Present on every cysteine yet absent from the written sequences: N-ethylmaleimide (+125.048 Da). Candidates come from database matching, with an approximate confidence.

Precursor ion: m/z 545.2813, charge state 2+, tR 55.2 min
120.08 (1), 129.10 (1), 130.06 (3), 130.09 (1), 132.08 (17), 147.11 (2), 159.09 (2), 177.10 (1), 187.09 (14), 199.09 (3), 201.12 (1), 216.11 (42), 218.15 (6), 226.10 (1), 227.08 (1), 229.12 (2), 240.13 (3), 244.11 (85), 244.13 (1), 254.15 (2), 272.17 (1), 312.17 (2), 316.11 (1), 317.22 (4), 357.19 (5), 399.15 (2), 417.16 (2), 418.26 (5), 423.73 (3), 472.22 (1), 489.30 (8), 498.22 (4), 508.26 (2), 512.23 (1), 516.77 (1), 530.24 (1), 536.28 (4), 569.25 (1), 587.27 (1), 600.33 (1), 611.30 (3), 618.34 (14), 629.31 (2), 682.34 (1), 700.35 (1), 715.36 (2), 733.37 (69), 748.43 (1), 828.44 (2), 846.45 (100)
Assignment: GWLDEATVAK
Conf.: near certain, 99%
Modifications: none; Formula: C49H76N12O16; Monoisotopic mass: 1088.5502 Da; Error: -2.0 ppm; Explained intensity: 84%; Cleavages seen: 9 of 9; Precursor neutral mass: 1088.548 Da; Order not shown by the fragments: none
Fragment annotation: y1-H2O = 129.10 | y1-NH3 = 130.09 | y1 = 147.11 | imm(W) = 159.09 | y2-NH3 = 201.12 | a2 = 216.11 | y2 = 218.15 | b2-H2O = 226.10 | int(LD) = 229.12 | b2 = 244.11 | int(DEA) = 316.11 | y3 = 317.22 | b3 = 357.19 | int(DEAT) = 417.16 | y4 = 418.26 | y8^2 = 423.73 | b4 = 472.22 | y5 = 489.30 | y9-NH3^2 = 508.26 | y9^2 = 516.77 | precursor-H2O^2 = 536.28 | y6-H2O = 600.33 | y6 = 618.34 | y7-H2O = 715.36 | y7 = 733.37 | y8-H2O = 828.44 | y8 = 846.45

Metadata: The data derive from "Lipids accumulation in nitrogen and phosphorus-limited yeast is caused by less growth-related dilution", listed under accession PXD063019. The study covers Yarrowia lipolytica and Rhodotorula toruloides. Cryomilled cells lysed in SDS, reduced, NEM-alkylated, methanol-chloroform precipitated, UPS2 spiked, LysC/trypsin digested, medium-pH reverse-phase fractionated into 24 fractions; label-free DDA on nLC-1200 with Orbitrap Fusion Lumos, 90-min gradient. Conditions of this sample: strain: IFO0880; material: cells; method: label-free data-dependent acquisition, Orbitrap Fusion Lumos. Protease used: trypsin. Fragmentation method: HCD.